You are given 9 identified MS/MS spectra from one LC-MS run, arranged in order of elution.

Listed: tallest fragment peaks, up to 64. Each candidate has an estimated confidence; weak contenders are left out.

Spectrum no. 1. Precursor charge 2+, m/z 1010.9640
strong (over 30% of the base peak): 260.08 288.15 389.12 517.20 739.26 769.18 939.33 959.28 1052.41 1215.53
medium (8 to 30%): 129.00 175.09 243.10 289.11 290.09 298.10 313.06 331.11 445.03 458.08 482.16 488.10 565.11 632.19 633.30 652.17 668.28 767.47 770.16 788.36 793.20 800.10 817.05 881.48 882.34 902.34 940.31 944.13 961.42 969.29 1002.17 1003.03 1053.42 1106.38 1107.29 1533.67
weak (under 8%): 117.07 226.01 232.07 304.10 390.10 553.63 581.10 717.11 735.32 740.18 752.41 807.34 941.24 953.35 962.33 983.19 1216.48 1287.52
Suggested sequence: VC[+57.0215]EVC[+57.0215]SAYLGIHDNDIR (99%)
Intensity explained: 64% | Backbone bonds with an ion: 14 of 16 | Order taken from the database: C5-S6, N14-D15
Peak assignments: y1 175.09 | y2 288.15 | y4 517.20 | y5 632.19 | y6 769.18 | y7 882.34 | y8 939.33 | y9 1052.41 | y10 1215.53 | y13 1533.67 | y13²⁺ 767.47 | y14²⁺ 817.05 | y15²⁺ 881.48 | y16²⁺ 961.42 | b2 260.08 | b3 389.12 | b4 488.10 | b6 735.32 | b8 969.29 | b6-H2O 717.11 | b7-H2O 788.36 | a2 232.07 | parent-H2O²⁺ 1002.17 | b3 M+1 390.10 | y5 M+1 633.30 | y6 M+1 770.16 | y8 M+1 940.31 | y9 M+1 1053.42 | y10 M+1 1216.48

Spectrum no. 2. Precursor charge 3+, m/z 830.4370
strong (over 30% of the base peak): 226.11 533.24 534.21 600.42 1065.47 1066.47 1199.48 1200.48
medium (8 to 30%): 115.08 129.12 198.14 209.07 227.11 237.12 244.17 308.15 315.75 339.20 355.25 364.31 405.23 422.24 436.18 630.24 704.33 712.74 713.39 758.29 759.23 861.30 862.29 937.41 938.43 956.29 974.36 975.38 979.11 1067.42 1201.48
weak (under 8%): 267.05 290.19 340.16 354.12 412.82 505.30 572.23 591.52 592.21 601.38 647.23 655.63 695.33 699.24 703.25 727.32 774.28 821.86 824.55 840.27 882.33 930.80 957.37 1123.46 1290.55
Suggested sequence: HVAPQPPPLQPQPQLSAMAEQPK (99%)
Intensity explained: 73% | Backbone bonds with an ion: 16 of 22 | Order taken from the database: H1-V2, P11-Q12, P13-Q14, A19-Q21, P22-K23
Peak assignments: y2 244.17 | y5 572.23 | y6 703.25 | y7 774.28 | y8 861.30 | y9 974.36 | y11 1199.48 | y11²⁺ 600.42 | y13²⁺ 712.74 | y16²⁺ 882.33 | y18²⁺ 979.11 | b2 237.12 | b3 308.15 | b4 405.23 | b5²⁺ 267.05 | b6 630.24 | b6²⁺ 315.75 | b7 727.32 | b7²⁺ 364.31 | b8²⁺ 412.82 | b9 937.41 | b10 1065.47 | b12 1290.55 | b14²⁺ 758.29 | b21²⁺ 1123.46 | y2-H2O 226.11 | y3-H2O 354.12 | y9-H2O 956.29 | b3-H2O 290.19 | a2 209.07 | b5 or b10²⁺ 533.24 | y8 M+1 862.29 | b9 M+1 938.43 | y9 M+1 975.38 | b10 M+1 1066.47 | y11 M+1 1200.48

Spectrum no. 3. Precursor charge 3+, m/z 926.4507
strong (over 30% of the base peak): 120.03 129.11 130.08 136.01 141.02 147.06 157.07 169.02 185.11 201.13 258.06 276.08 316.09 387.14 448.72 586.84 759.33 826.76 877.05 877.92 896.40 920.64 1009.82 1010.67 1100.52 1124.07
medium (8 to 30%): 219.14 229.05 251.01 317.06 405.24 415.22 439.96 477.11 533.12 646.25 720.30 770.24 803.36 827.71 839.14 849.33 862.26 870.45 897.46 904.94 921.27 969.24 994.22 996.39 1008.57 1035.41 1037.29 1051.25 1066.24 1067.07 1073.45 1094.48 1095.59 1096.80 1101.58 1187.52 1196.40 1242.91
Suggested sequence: ALDSSYREEYFEDYLHLLKEEK (99%)
Intensity explained: 44% | Backbone bonds with an ion: 11 of 21 | Order taken from the database: A1-L2, S5-D13, Y14-L15
Peak assignments: y1 147.06 | y2 276.08 | y3 405.24 | y4 533.12 | y5 646.25 | y6 759.33 | y7 896.40 | y7²⁺ 448.72 | y9²⁺ 586.84 | y19³⁺ 826.76 | b2 185.11 | b4 387.14 | b13²⁺ 803.36 | b16²⁺ 1009.82 | b17²⁺ 1066.24 | y1-H2O 129.11 | a2 157.07 | b10-H2O or y18²⁺ 1196.40 | parent-H2O³⁺ 920.64 | F immonium 120.03 | Y immonium 136.01 | y7 M+1 897.46

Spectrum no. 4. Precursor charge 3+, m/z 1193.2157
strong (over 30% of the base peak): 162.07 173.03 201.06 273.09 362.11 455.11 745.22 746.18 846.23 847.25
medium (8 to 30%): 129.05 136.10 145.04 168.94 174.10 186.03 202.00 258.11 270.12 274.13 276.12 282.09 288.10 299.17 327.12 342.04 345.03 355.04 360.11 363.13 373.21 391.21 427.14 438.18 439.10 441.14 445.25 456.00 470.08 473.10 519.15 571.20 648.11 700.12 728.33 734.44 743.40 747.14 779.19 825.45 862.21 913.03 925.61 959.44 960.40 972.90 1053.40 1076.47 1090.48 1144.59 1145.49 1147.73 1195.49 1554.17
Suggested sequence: SISGQPAPYSVC[+57.0215]TYLKDDEVYNMITPEQDEK (90%)
Intensity explained: 47% | Backbone bonds with an ion: 12 of 30 | Order taken from the database: S1-I2, P6-N22, E30-K31
Peak assignments: y2 276.12 | y3 391.21 | y4 519.15 | y5 648.11 | y6 745.22 | y7 846.23 | y8 959.44 | y9 1090.48 | b2 201.06 | b3 288.10 | b4 345.03 | b5 473.10 | y1-H2O 129.05 | y2-H2O 258.11 | y6-NH3 728.33 | b3-H2O 270.12 | b4-H2O 327.12 | b5-H2O 455.11 | b17-H2O²⁺ 925.61 | a2 173.03 | Y immonium 136.10 | b5-H2O M+1 456.00 | y7 M+1 847.25

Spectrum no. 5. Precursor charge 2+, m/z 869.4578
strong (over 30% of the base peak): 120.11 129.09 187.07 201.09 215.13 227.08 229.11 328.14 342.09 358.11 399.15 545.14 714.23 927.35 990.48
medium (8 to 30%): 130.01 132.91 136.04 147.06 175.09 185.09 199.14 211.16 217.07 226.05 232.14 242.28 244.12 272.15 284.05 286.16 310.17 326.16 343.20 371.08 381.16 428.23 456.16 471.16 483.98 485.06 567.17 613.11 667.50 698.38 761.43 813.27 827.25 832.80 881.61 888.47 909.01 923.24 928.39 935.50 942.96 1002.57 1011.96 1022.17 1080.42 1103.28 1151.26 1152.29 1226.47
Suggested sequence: TILAIGELGTMDNVYK (99%)
Intensity explained: 23% | Backbone bonds with an ion: 7 of 15 | Order taken from the database: T1-I2, G6-E7, G9-Y15
Peak assignments: y1 147.06 | y8 927.35 | y11 1226.47 | b2 215.13 | b3 328.14 | b4 399.15 | b7 698.38 | y1-H2O 129.09 | b4-H2O 381.16 | a2 187.07 | b3-H2O or y2 310.17 | Y immonium 136.04

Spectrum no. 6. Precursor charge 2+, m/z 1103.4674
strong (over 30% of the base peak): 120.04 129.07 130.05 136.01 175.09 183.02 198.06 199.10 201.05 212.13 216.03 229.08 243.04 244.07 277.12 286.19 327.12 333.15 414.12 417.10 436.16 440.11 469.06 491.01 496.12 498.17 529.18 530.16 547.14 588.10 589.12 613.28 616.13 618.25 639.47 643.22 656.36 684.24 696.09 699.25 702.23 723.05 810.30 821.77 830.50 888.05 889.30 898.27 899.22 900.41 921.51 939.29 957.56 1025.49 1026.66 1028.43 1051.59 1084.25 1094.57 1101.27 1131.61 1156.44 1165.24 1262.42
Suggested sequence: QSSEDPNWC[+57.0215]YENFINFR (99%)
Intensity explained: 24% | Backbone bonds with an ion: 8 of 16 | Order taken from the database: Q1-S2, S3-E4, P6-W8, C9-Y10, N12-I14, N15-F16
Peak assignments: y1 175.09 | y3 436.16 | y6 810.30 | y7 939.29 | y9 1262.42 | y12²⁺ 830.50 | y13²⁺ 888.05 | b2 216.03 | b5 547.14 | b2-H2O 198.06 | b4-H2O 414.12 | parent-H2O²⁺ 1094.57 | F immonium 120.04 | Y immonium 136.01

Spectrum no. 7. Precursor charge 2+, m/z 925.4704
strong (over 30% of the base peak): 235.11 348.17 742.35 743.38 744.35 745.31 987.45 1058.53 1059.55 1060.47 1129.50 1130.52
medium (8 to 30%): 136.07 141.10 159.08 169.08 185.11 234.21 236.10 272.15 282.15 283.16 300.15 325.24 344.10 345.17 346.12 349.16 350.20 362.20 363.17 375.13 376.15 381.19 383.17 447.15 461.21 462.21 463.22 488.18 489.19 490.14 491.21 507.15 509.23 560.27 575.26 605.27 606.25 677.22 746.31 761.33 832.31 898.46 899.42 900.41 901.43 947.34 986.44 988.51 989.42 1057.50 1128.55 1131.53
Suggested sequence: IWTFELIDAGEGAAQTK (99%)
Intensity explained: 18% | Backbone bonds with an ion: 8 of 16 | Order taken from the database: I1-W2, T3-E5, G10-E11, G12-A13, A14-K17
Peak assignments: y4 447.15 | y6 575.26 | y8 761.33 | y8²⁺ 381.19 | y9 832.31 | y10 947.34 | y11 1060.47 | b2 300.15 | b5 677.22 | b2-H2O 282.15 | b3-H2O 383.17 | b10-H2O 1128.55 | a2 272.15 | W immonium 159.08

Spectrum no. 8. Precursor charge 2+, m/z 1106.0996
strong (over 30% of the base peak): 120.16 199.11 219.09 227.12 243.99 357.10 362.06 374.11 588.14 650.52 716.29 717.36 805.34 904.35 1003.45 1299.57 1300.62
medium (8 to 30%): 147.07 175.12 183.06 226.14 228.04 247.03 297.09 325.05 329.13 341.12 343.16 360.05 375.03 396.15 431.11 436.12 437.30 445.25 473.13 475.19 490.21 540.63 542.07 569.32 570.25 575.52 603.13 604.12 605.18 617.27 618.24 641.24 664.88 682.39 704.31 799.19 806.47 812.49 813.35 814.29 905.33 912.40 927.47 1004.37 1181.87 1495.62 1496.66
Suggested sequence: ILFVDQPVPQAVVTSWGAQR (95%)
Intensity explained: 52% | Backbone bonds with an ion: 13 of 19 | Order taken from the database: F3-V4, P9-A11, G17-Q19
Peak assignments: y1 175.12 | y4 431.11 | y5 617.27 | y6 704.31 | y7 805.34 | y8 904.35 | y9 1003.45 | y12 1299.57 | y12²⁺ 650.52 | y14 1495.62 | y15²⁺ 812.49 | b2 227.12 | b4 473.13 | b5 588.14 | b6 716.29 | b7 813.35 | b8 912.40 | b5-H2O 570.25 | a2 199.11 | a4 445.25 | y3 or b3 374.11 | F immonium 120.16 | y7 M+1 806.47 | y8 M+1 905.33 | y9 M+1 1004.37 | y12 M+1 1300.62

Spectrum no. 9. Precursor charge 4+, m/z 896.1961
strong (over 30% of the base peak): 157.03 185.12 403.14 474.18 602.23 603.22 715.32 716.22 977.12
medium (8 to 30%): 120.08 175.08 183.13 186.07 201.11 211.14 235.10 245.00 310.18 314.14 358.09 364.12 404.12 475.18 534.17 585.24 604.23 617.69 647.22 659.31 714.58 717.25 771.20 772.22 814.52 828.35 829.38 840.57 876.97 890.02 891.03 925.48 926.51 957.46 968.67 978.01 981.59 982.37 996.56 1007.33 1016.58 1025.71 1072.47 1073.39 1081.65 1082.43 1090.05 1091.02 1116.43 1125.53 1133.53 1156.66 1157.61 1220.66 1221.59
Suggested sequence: LAEPIVLEYYEHGDPHEVALSFDEILQAPMR (90%)
Intensity explained: 56% | Backbone bonds with an ion: 12 of 30 | Order taken from the database: L1-A2, P4-D14, P15-A19, L20-F22, P29-M30
Peak assignments: y1 175.08 | y3 403.14 | y4 474.18 | y5 602.23 | y6 715.32 | y6²⁺ 358.09 | y7 828.35 | y8 957.46 | y9 1072.47 | y17²⁺ 977.12 | b2 185.12 | b3 314.14 | b19²⁺ 1082.43 | y5-NH3 585.24 | a2 or y1-H2O 157.03 | F immonium 120.08 | y3 M+1 404.12 | y4 M+1 475.18 | y5 M+1 603.22 | y6 M+1 716.22 | y9 M+1 1073.39

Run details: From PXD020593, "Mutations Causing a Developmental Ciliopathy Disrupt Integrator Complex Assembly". Species in the dataset: Drosophila melanogaster and Homo sapiens. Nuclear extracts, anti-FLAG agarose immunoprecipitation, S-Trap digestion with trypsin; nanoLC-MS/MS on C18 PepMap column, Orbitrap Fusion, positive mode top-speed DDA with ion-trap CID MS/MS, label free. The sample: strain: S2. The proteins had been digested by trypsin. Instrument used: Orbitrap Fusion. Fragment tolerance: 0.5 m/z.